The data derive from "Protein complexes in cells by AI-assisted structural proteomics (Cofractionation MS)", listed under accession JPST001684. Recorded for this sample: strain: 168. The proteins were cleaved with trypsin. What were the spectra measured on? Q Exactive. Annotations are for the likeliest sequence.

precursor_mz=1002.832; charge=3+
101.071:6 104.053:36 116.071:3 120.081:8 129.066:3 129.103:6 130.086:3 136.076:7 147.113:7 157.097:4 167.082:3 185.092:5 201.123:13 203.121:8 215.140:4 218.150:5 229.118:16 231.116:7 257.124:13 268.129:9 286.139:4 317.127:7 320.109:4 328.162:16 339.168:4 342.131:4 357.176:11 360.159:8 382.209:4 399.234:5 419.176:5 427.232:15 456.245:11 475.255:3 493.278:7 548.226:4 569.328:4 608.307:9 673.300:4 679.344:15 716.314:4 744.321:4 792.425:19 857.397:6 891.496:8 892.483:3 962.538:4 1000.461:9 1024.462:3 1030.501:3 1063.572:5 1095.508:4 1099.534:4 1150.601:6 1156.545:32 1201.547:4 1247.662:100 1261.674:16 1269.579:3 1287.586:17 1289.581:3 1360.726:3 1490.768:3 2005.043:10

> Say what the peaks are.
147.113 -> y1, 218.150 -> y2, 493.278 -> y4, 608.307 -> y5, 679.344 -> y6, 792.425 -> y7, 891.496 -> y8, 962.538 -> y9, 1063.572 -> y10, 1150.601 -> y11, 1247.662 -> y12, 1360.726 -> y13, 129.066 -> b2, 257.124 -> b3, 328.162 -> b4, 427.232 -> b5, 744.321 -> b8, 857.397 -> b9, 1000.461 -> b10, 1099.534 -> b11, 1156.545 -> b12, 1287.586 -> b13, 129.103 -> y1-H2O, 130.086 -> y1-NH3, 201.123 -> y2-NH3, 1269.579 -> b13-H2O, 101.071 -> a2, 399.234 -> a5, 157.097 -> VG internal, 167.082 -> PS-H2O internal, 185.092 -> PS internal, 203.121 -> MV-CO internal, 229.118 -> DI internal, 231.116 -> MV internal, 268.129 -> PST-H2O internal, 286.139 -> PST internal, 320.109 -> GMM internal, 357.176 -> PSTA internal, 360.159 -> MVE internal, 419.176 -> VGMM internal, 456.245 -> PSTAV internal, 569.328 -> PSTAVI internal, 104.053 -> imm(M), 120.081 -> imm(F)

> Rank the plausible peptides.
1. AGQAVSDDIE(+14.02)VGMMVEIPSTAVIADQFAK - fairly high

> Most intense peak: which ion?
The peak at m/z 1247.662 belongs to y12, i.e. the last 12 residues (PSTAVIADQFAK), charge 1+.